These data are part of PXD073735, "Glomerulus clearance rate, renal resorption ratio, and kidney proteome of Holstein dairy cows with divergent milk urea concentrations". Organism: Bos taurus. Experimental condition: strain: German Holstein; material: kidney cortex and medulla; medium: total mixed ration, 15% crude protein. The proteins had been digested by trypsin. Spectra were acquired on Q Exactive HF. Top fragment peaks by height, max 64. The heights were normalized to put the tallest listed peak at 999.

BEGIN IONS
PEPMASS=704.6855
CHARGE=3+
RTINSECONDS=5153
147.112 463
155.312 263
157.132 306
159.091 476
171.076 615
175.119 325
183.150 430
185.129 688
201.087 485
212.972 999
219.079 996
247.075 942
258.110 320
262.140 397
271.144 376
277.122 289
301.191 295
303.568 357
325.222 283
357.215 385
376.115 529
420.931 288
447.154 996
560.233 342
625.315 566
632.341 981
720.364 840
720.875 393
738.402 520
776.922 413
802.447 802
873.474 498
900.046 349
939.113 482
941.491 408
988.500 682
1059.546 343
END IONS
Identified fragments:
y1+ 147.112
a2+ 219.079
b2+ 247.075
y2+ 262.140
y3-H2O+ 357.215
b3+ 376.115
b4+ 447.154
b5+ 560.233
y5+ 625.315
y12++ 720.364
y6+ 738.402
y13++ 776.922
ID: DMEALLPLMNM(ox)VIYSIDK [60%] / DMEALLPLM(ox)NMVIYSIDK [40%]
Same sequence; the site is what is uncertain.
Protein: PAT complex subunit CCDC47 (CCDC47, Q3ZC50) | Residues: 375-392 | Species: Bos taurus